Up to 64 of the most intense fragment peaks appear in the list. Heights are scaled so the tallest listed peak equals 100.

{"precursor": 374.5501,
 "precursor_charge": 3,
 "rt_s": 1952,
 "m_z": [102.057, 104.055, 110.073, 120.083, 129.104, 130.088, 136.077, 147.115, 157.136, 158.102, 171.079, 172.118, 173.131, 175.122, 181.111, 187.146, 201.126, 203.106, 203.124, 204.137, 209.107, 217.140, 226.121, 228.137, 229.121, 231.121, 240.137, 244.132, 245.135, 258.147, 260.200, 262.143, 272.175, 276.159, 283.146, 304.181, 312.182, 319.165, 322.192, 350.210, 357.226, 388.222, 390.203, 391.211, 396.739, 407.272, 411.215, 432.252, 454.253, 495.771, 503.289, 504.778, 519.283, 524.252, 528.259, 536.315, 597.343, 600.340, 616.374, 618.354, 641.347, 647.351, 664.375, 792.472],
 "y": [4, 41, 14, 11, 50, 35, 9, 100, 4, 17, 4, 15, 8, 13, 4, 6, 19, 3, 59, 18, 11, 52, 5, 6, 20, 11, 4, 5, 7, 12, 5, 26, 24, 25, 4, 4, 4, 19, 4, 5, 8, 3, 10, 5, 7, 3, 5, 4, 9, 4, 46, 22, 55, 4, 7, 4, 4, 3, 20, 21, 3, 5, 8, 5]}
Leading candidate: ITDKQEFLK
Confidence in the match: 99%
Other possibilities: n/a
PTMs: none
Calculated mass: 1120.6128 Da
Precursor error: +13.9 ppm
Matched intensity: 37%
Precursor neutral mass: 1120.628 Da
Marked peaks:
y1 147.12
y2 260.20
y3 407.27
y3^2+ 204.14
y4 536.32
y5 664.38
y6 792.47
y6^2+ 396.74
y7^2+ 454.25
y8^2+ 504.78
y1-18 129.10
y1-17 130.09
y4-17 519.28
y5-17 647.35
y6-17^2+ 388.22
y8-18^2+ 495.77
a2 187.15
Imm-E 102.06
Imm-F 120.08

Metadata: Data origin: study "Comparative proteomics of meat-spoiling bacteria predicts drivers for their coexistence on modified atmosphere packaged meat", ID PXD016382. Recorded for this sample: material: bacterial cells; medium: meat simulation medium; time: exponential growth phase. Digested with trypsin. The peptide ions were fragmented by HCD; the mass spectrometer was Q Exactive HF-X.